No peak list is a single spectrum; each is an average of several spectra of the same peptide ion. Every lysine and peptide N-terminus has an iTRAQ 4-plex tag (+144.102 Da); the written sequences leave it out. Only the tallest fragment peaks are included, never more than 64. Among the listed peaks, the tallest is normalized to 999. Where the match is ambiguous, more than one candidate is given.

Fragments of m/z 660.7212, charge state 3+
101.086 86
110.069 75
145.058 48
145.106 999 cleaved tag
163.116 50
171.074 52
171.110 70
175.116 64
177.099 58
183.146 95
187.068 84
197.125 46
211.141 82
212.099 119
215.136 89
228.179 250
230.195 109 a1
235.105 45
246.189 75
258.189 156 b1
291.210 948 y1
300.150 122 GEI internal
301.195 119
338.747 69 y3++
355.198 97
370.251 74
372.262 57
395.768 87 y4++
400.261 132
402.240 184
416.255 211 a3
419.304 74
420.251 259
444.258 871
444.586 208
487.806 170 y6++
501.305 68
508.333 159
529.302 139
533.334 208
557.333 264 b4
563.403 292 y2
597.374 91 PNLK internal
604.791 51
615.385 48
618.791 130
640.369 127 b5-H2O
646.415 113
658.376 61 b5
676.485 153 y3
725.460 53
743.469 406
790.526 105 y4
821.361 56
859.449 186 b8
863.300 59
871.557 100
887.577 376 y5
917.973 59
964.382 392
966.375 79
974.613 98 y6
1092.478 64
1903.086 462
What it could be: {"IGEITSGGFSPNLKK": "almost certain, 99%"}
PTMs: only the fixed ones; Chemical formula: C81[13C]9H150N21[15N]3O25; Source protein: Aminomethyltransferase, mitochondrial (GDCST, O65396); Protein positions: 349-363; Residues the ladder does not order: G2-I4, S6-G8

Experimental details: Organism of origin: Arabidopsis thaliana. Fragmentation by HCD.